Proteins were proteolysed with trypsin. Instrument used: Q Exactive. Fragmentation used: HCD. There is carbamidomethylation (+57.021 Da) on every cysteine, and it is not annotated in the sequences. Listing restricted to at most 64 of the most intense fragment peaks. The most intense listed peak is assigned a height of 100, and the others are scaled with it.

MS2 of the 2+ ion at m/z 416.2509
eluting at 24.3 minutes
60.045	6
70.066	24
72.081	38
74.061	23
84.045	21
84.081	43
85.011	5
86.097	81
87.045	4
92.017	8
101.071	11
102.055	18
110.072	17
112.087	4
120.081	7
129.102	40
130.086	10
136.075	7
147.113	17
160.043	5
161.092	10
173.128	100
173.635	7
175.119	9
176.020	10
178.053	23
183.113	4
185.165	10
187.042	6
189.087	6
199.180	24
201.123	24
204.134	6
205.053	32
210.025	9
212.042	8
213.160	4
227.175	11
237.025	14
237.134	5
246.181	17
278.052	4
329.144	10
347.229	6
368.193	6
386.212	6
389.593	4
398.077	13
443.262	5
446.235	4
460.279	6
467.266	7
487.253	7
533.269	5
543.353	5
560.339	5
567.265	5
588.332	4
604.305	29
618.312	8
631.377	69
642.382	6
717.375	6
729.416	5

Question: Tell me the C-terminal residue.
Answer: K, lysine.

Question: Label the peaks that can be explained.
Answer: [(147.113, "y1"), (246.181, "y2"), (347.229, "y3"), (560.339, "y5"), (631.377, "y6"), (201.123, "b2"), (129.102, "y1-H2O"), (130.086, "y1-NH3"), (183.113, "b2-H2O"), (368.193, "b4-H2O"), (467.266, "b5-H2O"), (74.061, "a1"), (173.128, "a2"), (72.081, "V immonium"), (84.081, "K-NH3 immonium")]

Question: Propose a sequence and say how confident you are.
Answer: TVANVTVK
Probability: 0.99

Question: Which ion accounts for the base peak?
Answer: Peak m/z 173.128 -> a2: the first 2 residues (TV), charge 1+, minus CO.

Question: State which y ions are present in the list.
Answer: y1, y2, y3, y5 and y6.

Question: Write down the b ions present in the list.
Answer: b2.